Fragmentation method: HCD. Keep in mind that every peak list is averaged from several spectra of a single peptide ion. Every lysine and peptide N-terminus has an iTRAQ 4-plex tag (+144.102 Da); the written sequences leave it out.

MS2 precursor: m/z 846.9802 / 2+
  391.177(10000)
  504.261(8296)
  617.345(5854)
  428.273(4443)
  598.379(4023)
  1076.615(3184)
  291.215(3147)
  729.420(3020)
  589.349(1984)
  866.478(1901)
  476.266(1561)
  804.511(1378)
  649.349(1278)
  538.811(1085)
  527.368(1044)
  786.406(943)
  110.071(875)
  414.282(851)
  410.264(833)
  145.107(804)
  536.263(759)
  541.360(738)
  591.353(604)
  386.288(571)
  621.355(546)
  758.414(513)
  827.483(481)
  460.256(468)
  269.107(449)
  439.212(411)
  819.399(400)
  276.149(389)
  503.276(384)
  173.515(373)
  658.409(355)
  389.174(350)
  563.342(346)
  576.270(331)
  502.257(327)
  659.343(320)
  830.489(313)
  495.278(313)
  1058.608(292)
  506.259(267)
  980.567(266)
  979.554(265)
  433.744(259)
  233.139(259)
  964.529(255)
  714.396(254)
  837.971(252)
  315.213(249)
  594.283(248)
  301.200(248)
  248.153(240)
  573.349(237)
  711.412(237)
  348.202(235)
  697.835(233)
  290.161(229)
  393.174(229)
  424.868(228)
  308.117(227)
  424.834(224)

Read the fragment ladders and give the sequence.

The precursor, m/z 846.9802 with charge state 2+, has neutral mass 1691.946 Da.

y series, C-terminal residue first, counted from water plus a proton (19.018):
y1 291.215: +272.197 = K(+144.10)
y2 428.273: +137.058 = H
y3 541.360: +113.087 = L/I
y4 598.379: +57.019 = G
y5 729.420: +131.041 = M
y6 866.478: +137.058 = H
y7 979.554: +113.076 = L/I
y8 1076.615: +97.061 = P
Spacing between the final y ion and MH+: 616.34 = an open gap

From the N-terminus, the b series, with one proton (1.007) as its origin:
b1 276.149: +275.142 = M with the terminal +144.10
b2 391.177: +115.028 = D
b3 504.261: +113.084 = L/I
b4 617.345: +113.084 = L/I
b5 714.396: +97.051 = P
b6 827.483: +113.087 = L/I

The assignment is MDLLPLHMGLHK, and calculation gives its mass as 1691.946 Da. The mass differences alone cannot distinguish L from I.

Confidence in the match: 99%
Peak labels: immonium H = 110.071; intact tag = 145.107; a1 = 248.153; internal-HM = 269.107; b1 = 276.149; y1 = 291.215; internal-PLH = 348.202; b2 = 391.177; y2-18 = 410.264; y2 = 428.273; y6^2 = 433.744; internal-LHMG = 439.212; a3 = 476.266; b3 = 504.261; internal-PLHMG = 536.263; y8^2 = 538.811; y3 = 541.360; a4 = 589.349; y4 = 598.379; b4 = 617.345; internal-PLHMGL = 649.349; b5 = 714.396; y5 = 729.420; b6 = 827.483; precursor-18^2 = 837.971; y6 = 866.478; y7 = 979.554; y7 iso1 = 980.567; y8 = 1076.615